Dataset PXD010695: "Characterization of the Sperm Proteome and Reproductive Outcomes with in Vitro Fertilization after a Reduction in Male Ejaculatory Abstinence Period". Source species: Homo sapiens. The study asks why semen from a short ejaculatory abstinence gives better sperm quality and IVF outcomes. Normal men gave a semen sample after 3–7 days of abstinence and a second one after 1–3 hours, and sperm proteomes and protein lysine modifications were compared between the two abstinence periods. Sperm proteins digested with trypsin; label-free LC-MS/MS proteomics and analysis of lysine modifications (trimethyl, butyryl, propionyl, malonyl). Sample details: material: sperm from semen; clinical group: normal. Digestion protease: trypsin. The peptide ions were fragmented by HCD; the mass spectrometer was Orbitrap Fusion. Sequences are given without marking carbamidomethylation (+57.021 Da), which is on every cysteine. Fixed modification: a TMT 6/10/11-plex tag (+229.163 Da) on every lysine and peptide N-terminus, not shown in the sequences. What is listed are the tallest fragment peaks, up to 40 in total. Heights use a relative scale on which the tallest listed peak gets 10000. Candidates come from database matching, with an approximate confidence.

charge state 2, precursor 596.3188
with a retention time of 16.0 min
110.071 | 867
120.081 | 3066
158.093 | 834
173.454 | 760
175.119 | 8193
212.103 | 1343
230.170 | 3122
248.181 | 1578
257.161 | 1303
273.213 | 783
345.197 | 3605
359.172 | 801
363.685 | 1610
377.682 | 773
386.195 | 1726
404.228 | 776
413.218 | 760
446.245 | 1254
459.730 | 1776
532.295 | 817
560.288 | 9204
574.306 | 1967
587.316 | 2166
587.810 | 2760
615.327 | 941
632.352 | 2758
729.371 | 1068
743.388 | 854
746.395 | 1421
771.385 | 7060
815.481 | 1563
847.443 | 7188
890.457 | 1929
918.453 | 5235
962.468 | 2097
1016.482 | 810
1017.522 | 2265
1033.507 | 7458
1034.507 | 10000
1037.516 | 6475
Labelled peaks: 120.081 -> F immonium, 158.093 -> y1-NH3, 175.119 -> y1, 212.103 -> int. NP, 230.170 -> cleaved tag, 257.161 -> y2-NH3, 345.197 -> b1, 359.172 -> int. PNF, 404.228 -> y3-NH3, 446.245 -> b2, 532.295 -> a3, 560.288 -> b3, 587.316 -> parent-H2O²⁺, 587.810 -> parent-NH3²⁺, 615.327 -> y5-NH3, 632.352 -> y5, 729.371 -> y6-NH3, 743.388 -> a5, 746.395 -> y6, 771.385 -> b5, 847.443 -> y7, 890.457 -> a6, 918.453 -> b6, 1017.522 -> b7
Top candidate: N(+0.98)TNPNFVR [confident]
Mods: deamidation on N1
Elemental formula: C49[13C]4H83N14[15N]O16
Intensity explained: 63%
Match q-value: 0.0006
Precursor neutral mass: 1190.623 Da